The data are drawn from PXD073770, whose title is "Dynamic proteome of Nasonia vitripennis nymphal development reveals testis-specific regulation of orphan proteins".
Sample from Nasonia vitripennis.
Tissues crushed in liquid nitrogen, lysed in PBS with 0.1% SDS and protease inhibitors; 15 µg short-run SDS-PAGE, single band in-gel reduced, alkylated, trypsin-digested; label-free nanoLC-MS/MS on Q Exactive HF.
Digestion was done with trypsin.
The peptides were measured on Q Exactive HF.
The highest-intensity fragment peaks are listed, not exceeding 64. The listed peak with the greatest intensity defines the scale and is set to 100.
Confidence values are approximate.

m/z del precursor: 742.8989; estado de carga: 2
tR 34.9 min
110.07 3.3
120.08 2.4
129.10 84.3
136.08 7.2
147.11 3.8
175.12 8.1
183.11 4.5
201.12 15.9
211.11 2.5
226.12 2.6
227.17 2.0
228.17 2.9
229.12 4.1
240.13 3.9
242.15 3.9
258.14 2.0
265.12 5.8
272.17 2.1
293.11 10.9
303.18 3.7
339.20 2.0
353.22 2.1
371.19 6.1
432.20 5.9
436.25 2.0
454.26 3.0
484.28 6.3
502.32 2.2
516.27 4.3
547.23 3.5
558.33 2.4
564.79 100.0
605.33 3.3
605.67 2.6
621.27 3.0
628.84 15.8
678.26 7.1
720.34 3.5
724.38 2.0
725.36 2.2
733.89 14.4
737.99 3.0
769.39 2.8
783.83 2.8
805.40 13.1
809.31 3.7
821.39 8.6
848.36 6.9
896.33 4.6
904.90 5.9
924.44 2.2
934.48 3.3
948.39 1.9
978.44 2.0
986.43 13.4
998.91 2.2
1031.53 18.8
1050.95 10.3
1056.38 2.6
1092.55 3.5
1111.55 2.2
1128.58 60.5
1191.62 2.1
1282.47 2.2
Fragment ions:
y_1 175.12
y_5 621.27
y_6 720.34
y_7 821.39
y_8 934.48
y_9 1031.53
y_9^2+ 516.27
y_10 1128.58
y_10^2+ 564.79
y_11^2+ 628.84
b_2 229.12
b_4 454.26
y_10-NH3 1111.55
b_2-H2O 211.11
b_3-H2O 339.20
b_4-H2O 436.25
a_2 201.12
precursor-H2O^2+ 733.89
internal VK 228.17
Leading candidate: EVKPPITVC[Carbamidomethyl]TANR (high)
Elemental formula: C63H109N19O20S; Explained intensity: 50%; Residues the ladder does not order: E1-V2, C9-N12